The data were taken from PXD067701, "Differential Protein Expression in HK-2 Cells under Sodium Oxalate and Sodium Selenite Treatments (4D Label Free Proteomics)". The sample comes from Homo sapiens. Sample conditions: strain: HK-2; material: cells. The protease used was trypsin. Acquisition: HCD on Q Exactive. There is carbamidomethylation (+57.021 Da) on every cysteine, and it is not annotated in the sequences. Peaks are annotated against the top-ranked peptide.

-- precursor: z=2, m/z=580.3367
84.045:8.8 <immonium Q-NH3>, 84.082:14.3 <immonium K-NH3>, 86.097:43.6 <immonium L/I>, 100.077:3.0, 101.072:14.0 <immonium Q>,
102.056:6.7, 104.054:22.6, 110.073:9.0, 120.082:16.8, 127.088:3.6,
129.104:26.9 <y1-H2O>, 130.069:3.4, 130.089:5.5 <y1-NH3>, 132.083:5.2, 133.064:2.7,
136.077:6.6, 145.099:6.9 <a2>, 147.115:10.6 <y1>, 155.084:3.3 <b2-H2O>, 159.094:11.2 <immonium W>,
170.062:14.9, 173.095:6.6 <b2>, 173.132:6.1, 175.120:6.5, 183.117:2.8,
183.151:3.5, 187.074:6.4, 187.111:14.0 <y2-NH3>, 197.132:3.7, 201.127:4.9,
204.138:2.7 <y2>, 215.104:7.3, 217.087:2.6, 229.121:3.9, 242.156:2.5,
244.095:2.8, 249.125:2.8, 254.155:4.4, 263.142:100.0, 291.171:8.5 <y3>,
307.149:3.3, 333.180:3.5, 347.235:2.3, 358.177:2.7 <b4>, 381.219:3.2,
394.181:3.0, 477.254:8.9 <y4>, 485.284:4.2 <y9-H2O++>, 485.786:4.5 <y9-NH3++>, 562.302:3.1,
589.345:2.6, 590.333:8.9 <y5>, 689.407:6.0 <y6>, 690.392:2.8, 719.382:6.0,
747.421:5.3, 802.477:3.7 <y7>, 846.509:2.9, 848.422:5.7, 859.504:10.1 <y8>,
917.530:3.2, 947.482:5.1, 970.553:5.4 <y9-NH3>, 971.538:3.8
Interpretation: ATQGLVLWSGK
Estimated confidence: very strong
Modifications: none | Precursor error: +16.5 ppm | Share of listed intensity explained: 43% | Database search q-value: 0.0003 | Source protein: Agrin (AGRN, O00468) | Position in protein: 1924-1934 | Neutral mass: 1158.659 Da | Cleavage: one end was not made by the enzyme